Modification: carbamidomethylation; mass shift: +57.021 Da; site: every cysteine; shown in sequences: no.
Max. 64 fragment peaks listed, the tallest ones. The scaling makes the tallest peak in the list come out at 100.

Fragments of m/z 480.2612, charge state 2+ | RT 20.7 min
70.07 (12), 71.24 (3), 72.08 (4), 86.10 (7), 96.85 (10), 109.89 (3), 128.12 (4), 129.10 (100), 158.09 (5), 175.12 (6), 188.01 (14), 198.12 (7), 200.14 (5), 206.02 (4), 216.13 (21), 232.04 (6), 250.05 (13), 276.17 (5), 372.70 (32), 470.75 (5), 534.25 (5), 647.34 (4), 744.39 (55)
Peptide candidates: {"SKPLEETR": "99%"}
Mods: none | Molecular formula: C40H70N12O15 | Error: -0.5 ppm | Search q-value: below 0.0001 | From protein: Probable chemotaxis transducer (PA1608, Q9I3B3) | Organism: Pseudomonas aeruginosa | Precursor neutral mass: 958.508 Da | Order taken from the database: S1-K2
Annotation: imm(P) 70.07, imm(L/I) 86.10, y1-NH3 158.09, y1 175.12, b2-H2O 198.12, b2 216.13, y2 276.17, y6++ 372.70, y4 534.25, y5 647.34, y6 744.39

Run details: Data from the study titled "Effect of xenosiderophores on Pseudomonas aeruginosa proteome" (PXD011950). Species sampled: Pseudomonas aeruginosa PAO1. Sample conditions: strain: PAO1; material: cell lysate; medium: iron-starvation medium. The proteins had been digested by trypsin. Which instrument? Q Exactive.